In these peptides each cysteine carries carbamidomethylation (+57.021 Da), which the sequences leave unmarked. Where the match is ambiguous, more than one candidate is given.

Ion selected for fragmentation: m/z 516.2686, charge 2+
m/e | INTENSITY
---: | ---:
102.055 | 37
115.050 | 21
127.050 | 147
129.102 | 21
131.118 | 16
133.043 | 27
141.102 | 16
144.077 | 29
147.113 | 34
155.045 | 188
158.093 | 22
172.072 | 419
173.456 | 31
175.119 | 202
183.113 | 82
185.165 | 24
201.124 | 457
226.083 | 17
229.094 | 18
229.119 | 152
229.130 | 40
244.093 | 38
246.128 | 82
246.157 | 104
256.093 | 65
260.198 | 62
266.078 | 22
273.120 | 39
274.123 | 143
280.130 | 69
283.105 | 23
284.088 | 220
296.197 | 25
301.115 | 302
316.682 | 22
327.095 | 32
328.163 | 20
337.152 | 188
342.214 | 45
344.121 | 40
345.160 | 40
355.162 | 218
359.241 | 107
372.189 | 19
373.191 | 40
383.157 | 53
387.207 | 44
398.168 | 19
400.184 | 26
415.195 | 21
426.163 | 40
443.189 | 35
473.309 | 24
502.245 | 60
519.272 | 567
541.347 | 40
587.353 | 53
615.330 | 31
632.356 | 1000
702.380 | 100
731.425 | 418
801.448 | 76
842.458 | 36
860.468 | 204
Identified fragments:
| m/z | ion |
|---|---|
| 102.055 | imm(E) |
| 133.043 | imm(C(cam)) |
| 144.077 | a2 |
| 155.045 | b2-NH3 |
| 158.093 | y1-NH3 |
| 172.072 | b2 |
| 175.119 | y1 |
| 226.083 | internal-NE-H2O |
| 229.130 | y2-NH3 |
| 244.093 | internal-NE |
| 246.128 | internal-IC-CO |
| 246.157 | y2 |
| 273.120 | a3 |
| 274.123 | internal-IC |
| 283.105 | b3-H2O |
| 284.088 | b3-NH3 |
| 301.115 | b3 |
| 316.682 | y5++ |
| 342.214 | y3-NH3 |
| 345.160 | internal-CIA |
| 359.241 | y3 |
| 372.189 | a4 |
| 373.191 | internal-VIC |
| 383.157 | b4-NH3 |
| 387.207 | internal-ICI |
| 400.184 | b4 |
| 502.245 | y4-NH3 |
| 519.272 | y4 |
| 615.330 | y5-NH3 |
| 632.356 | y5 |
| 731.425 | y6 |
| 842.458 | y7-H2O |
| 860.468 | y7 |
Top hit: GNEVICIAR (99%)
Modified residues: only the fixed ones | Precursor mass error: -0.3 ppm | Backbone bonds with an ion: 7 of 8 | Protein: Pyruvate kinase (pyk, D5RFQ4) | Order not fixed by the main ion series: G1-N2
Further peaks fit a co-eluting peptide: DLVDNGGVIK, charge 2, m/z 515.28; its peaks: y1 147.113, b2 229.119, y2 260.198, y5 473.309, y6 587.353, y7 702.380, y8 801.448

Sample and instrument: The material is from Fusobacterium nucleatum subsp. nucleatum ATCC 23726. Experimental condition: strain: ATCC 23726; material: cells; genome: NZ_CP028109.1. Proteolysis: trypsin. Fragmentation: HCD; instrument: Orbitrap Fusion.